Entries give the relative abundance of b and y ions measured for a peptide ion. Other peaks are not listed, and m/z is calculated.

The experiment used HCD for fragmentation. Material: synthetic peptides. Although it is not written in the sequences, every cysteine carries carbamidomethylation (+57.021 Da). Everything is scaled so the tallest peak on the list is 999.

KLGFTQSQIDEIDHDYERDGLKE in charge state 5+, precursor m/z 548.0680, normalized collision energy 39
148.060/999 <y1>
242.186/210 <b2>
274.166/53 <b5^2+>
276.155/552 <y2>
299.208/289 <b3>
381.711/79 <b7^2+>
421.198/105 <y10^3+>
446.276/605 <b4>
497.235/53 <y12^3+>
505.251/105 <y8^2+>
540.250/53 <y13^3+>
547.324/500 <b5>
561.288/53 <y5>
562.765/79 <y9^2+>
578.592/184 <y14^3+>
616.287/131 <y15^3+>
631.294/815 <y10^2+>
675.382/263 <b6>
688.807/316 <y11^2+>
717.389/158 <y6>
745.350/316 <y12^2+>
762.414/131 <b7>
809.871/210 <y13^2+>
846.432/105 <y7>
867.384/578 <y14^2+>
890.473/79 <b8>
923.926/131 <y15^2+>
1009.495/342 <y8>
1124.522/342 <y9>
1261.581/131 <y10>
1376.608/105 <y11>

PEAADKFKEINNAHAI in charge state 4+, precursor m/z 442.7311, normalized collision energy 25
132.102/979 <y1>
203.139/659 <y2>
227.103/659 <b2>
263.143/80 <y5^2+>
298.140/360 <b3>
306.653/80 <b6^2+>
320.164/60 <y6^2+>
339.506/100 <b9^3+>
340.198/420 <y3>
369.177/220 <b4>
386.208/300 <y10^3+>
411.235/679 <y4>
415.215/420 <b11^3+>
428.907/360 <y11^3+>
444.235/180 <b8^2+>
453.230/200 <b12^3+>
476.909/80 <b13^3+>
484.204/599 <b5>
505.275/320 <y9^2+>
508.756/380 <b9^2+>
514.607/939 <y14^3+>
522.595/999 <b14^3+>
525.278/999 <y5>
546.274/559 <b15^3+>
557.621/360 <y15^3+>
565.298/539 <b10^2+>
578.809/500 <y10^2+>
612.299/120 <b6>
622.320/320 <b11^2+>
639.321/380 <y6>
679.341/100 <b12^2+>
714.859/440 <b13^2+>
759.367/80 <b7>

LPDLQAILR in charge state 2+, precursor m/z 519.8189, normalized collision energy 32
175.119/50 <y1>
211.144/50 <b2>
288.203/40 <y2>
326.171/140 <b3>
401.287/50 <y3>
439.255/20 <b4>
463.277/999 <y8^2+>
472.324/200 <y4>
600.383/210 <y5>
638.351/20 <b6>
713.467/200 <y6>
828.494/340 <y7>
925.547/160 <y8>

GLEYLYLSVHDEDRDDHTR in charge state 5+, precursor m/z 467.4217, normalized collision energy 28
171.113/270 <b2>
175.119/70 <y1>
207.116/10 <y3^2+>
276.167/20 <y2>
300.155/140 <b3>
400.194/60 <y6^2+>
413.226/230 <y3>
432.517/549 <y10^3+>
457.707/120 <y7^2+>
463.219/70 <b4>
465.540/190 <y11^3+>
494.550/729 <y12^3+>
522.229/110 <y8^2+>
532.245/859 <y13^3+>
576.303/70 <b5>
579.742/270 <y9^2+>
586.599/519 <y14^3+>
624.294/90 <y15^3+>
648.272/639 <y10^2+>
697.806/210 <y11^2+>
739.366/20 <b6>
741.322/999 <y12^2+>
797.864/340 <y13^2+>
799.381/40 <y6>
879.396/70 <y14^2+>

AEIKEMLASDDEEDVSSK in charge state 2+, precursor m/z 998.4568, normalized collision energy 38
147.113/320 <y1>
201.087/999 <b2>
234.145/549 <y2>
314.171/220 <b3>
321.177/969 <y3>
420.245/549 <y4>
442.266/80 <b4>
535.272/420 <y5>
571.309/699 <b5>
664.315/180 <y6>
702.349/260 <b6>
793.357/270 <y7>
815.433/200 <b7>
908.384/240 <y8>
1023.411/150 <y9>
1110.443/440 <y10>
1181.480/370 <y11>
1294.564/260 <y12>
1425.605/150 <y13>
1554.648/50 <y14>

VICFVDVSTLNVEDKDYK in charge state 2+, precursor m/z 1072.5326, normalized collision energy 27
147.113/118 <y1>
213.160/118 <b2>
310.176/588 <y2>
373.190/705 <b3>
425.203/118 <y3>
520.259/470 <b4>
553.298/294 <y4>
619.327/235 <b5>
668.325/235 <y5>
734.354/470 <b6>
763.373/59 <y13^2+>
797.368/235 <y6>
812.907/59 <y14^2+>
833.423/235 <b7>
886.441/176 <y15^2+>
896.436/118 <y7>
966.456/881 <y16^2+>
1010.479/411 <y8>
1022.998/118 <y17^2+>
1123.563/176 <y9>
1224.611/294 <y10>
1311.643/999 <y11>
1410.711/411 <y12>
1525.738/764 <y13>
1624.807/294 <y14>
1771.875/118 <y15>
1834.889/176 <b16>
1931.906/59 <y16>

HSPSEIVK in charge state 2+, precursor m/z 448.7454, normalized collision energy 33
147.113/539 <y1>
225.098/999 <b2>
246.181/270 <y2>
336.700/10 <y6^2+>
359.265/110 <y3>
409.183/10 <b4>
488.308/40 <y4>
538.226/549 <b5>
575.340/60 <y5>
651.310/420 <b6>
672.393/679 <y6>
750.378/80 <b7>
759.425/400 <y7>

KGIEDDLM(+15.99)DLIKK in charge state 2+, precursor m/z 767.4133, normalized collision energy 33
147.113/395 <y1>
186.124/116 <b2>
275.208/999 <y2>
299.208/256 <b3>
388.292/186 <y3>
428.250/93 <b4>
459.715/116 <b8^2+>
501.376/256 <y4>
517.229/116 <b9^2+>
543.277/232 <b5>
616.403/70 <y5>
618.313/46 <y10^2+>
658.304/256 <b6>
674.855/46 <y11^2+>
694.361/46 <b12^2+>
703.366/256 <y12^2+>
763.438/46 <y6>
771.388/186 <b7>
876.522/93 <y7>
918.424/46 <b8>
991.549/116 <y8>
1033.451/418 <b9>
1106.576/116 <y9>
1146.535/325 <b10>
1235.619/93 <y10>
1259.619/302 <b11>
1387.714/70 <b12>
1405.724/116 <y12>

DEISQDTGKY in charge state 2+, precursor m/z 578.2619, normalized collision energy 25
182.081/90 <y1>
245.077/509 <b2>
310.176/20 <y2>
358.161/120 <b3>
367.198/50 <y3>
445.193/40 <b4>
456.227/100 <y8^2+>
468.245/50 <y4>
583.272/90 <y5>
688.278/10 <b6>
711.331/80 <y6>
789.326/20 <b7>
798.363/569 <y7>
911.447/999 <y8>
974.443/20 <b9>

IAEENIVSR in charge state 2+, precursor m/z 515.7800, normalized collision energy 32
175.119/100 <y1>
185.128/539 <b2>
262.151/230 <y2>
314.171/90 <b3>
361.219/430 <y3>
423.719/10 <y7^2+>
443.214/20 <b4>
459.238/10 <y8^2+>
474.303/150 <y4>
557.257/40 <b5>
588.346/400 <y5>
717.389/480 <y6>
846.432/999 <y7>
917.469/849 <y8>

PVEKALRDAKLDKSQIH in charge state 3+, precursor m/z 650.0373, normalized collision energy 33
156.077/999 <y1>
197.128/270 <b2>
269.161/130 <y2>
326.171/120 <b3>
397.219/20 <y3>
420.732/20 <y7^2+>
454.266/20 <b4>
455.261/30 <b8^2+>
484.251/90 <y4>
484.780/20 <y8^2+>
490.780/20 <b9^2+>
520.298/70 <y9^2+>
525.303/20 <b5>
554.827/130 <b10^2+>
611.369/70 <b11^2+>
612.346/130 <y5>
655.862/10 <y11^2+>
668.883/110 <b12^2+>
712.404/50 <y12^2+>
727.373/70 <y6>
732.930/70 <b13^2+>
747.923/120 <y13^2+>
776.446/30 <b14^2+>
794.488/10 <b7>
811.970/150 <y14^2+>
840.457/160 <y7>
876.492/380 <y15^2+>
897.018/180 <b16^2+>
909.515/90 <b8>
926.026/140 <y16^2+>
980.552/20 <b9>
1039.589/20 <y9>
1108.647/30 <b10>
1221.731/20 <b11>
1336.758/20 <b12>

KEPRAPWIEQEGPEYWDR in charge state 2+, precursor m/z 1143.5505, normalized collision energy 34
175.119/300 <y1>
258.145/10 <b2>
290.146/20 <y2>
476.225/10 <y3>
511.299/50 <b4>
582.336/40 <b5>
639.289/90 <y4>
865.384/20 <y6>
888.405/10 <y14^2+>
922.405/150 <y7>
978.552/10 <b8>
1014.982/999 <y16^2+>
1051.448/20 <y8>
1107.595/60 <b9>
1179.506/50 <y9>
1235.653/10 <b10>
1308.549/30 <y10>
1364.696/50 <b11>
1421.633/30 <y11>
1607.713/10 <y12>
1647.812/20 <b14>
1704.765/60 <y13>
1775.802/30 <y14>

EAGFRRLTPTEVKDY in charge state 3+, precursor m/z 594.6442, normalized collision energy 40
182.081/360 <y1>
201.087/30 <b2>
258.108/10 <b3>
297.108/160 <y2>
359.193/60 <b6^2+>
415.735/10 <b7^2+>
425.203/60 <y3>
426.211/20 <y7^2+>
466.259/50 <b8^2+>
524.271/10 <y4>
561.278/20 <b5>
565.309/220 <b10^2+>
629.831/999 <b11^2+>
679.365/110 <b12^2+>
743.412/190 <b13^2+>
800.926/60 <b14^2+>

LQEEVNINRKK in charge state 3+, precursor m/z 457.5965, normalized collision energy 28
147.113/50 <y1>
242.150/170 <b2>
275.208/20 <y2>
329.722/10 <y5^2+>
371.193/10 <b3>
386.743/50 <y6^2+>
431.309/20 <y3>
436.277/140 <y7^2+>
500.799/150 <y8^2+>
545.352/110 <y4>
565.320/999 <y9^2+>
629.349/440 <y10^2+>
658.436/80 <y5>
772.479/170 <y6>
871.547/70 <y7>
1000.590/30 <y8>